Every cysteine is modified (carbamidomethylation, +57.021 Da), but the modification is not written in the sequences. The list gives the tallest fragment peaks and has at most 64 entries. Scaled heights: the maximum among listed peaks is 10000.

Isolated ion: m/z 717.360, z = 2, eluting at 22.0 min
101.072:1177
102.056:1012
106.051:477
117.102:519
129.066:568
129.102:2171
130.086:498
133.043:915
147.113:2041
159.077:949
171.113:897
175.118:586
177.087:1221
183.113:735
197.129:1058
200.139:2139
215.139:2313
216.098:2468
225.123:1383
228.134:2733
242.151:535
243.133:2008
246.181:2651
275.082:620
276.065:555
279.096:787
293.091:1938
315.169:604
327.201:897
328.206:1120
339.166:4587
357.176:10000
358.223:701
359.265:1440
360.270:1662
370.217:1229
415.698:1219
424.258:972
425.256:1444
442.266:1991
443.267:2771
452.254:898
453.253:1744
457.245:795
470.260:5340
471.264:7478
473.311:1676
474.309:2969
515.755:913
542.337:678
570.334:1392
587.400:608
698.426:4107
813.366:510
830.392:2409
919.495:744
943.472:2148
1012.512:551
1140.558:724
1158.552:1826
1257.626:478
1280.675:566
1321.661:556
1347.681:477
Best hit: KIESNEEISQVAS, fairly confident
Mods: none
Molecular formula: C59H100N16O25
Explained intensity: 14%
Observed mass: 1432.705 Da
Residues whose order the peaks leave open: K1-E7
Assigned peaks:
101.072:1177 Q immonium
102.056:1012 E immonium
106.051:477 y1+
117.102:519 unknown
129.066:568 unknown
129.102:2171 unknown
130.086:498 unknown
133.043:915 unknown
147.113:2041 unknown
159.077:949 y2-H2O+
171.113:897 unknown
175.118:586 unknown
177.087:1221 y2+
183.113:735 unknown
197.129:1058 unknown
200.139:2139 unknown
215.139:2313 unknown
216.098:2468 unknown
225.123:1383 unknown
228.134:2733 unknown
242.151:535 unknown
243.133:2008 unknown
246.181:2651 unknown
275.082:620 unknown
276.065:555 unknown
279.096:787 unknown
293.091:1938 unknown
315.169:604 unknown
327.201:897 unknown
328.206:1120 unknown
339.166:4587 unknown
357.176:10000 unknown
358.223:701 unknown
359.265:1440 unknown
360.270:1662 unknown
370.217:1229 unknown
415.698:1219 b7++
424.258:972 unknown
425.256:1444 unknown
442.266:1991 unknown
443.267:2771 unknown
452.254:898 unknown
453.253:1744 unknown
457.245:795 unknown
470.260:5340 unknown
471.264:7478 unknown
473.311:1676 unknown
474.309:2969 unknown
515.755:913 b9++
542.337:678 unknown
570.334:1392 unknown
587.400:608 unknown
698.426:4107 unknown
813.366:510 b7-NH3+
830.392:2409 b7+
919.495:744 unknown
943.472:2148 b8+
1012.512:551 unknown
1140.558:724 b10-H2O+
1158.552:1826 b10+
1257.626:478 b11+
1280.675:566 unknown
1321.661:556 unknown
1347.681:477 unknown

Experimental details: Digested with trypsin. The peptide ions were fragmented by HCD; the mass spectrometer was Q Exactive HF.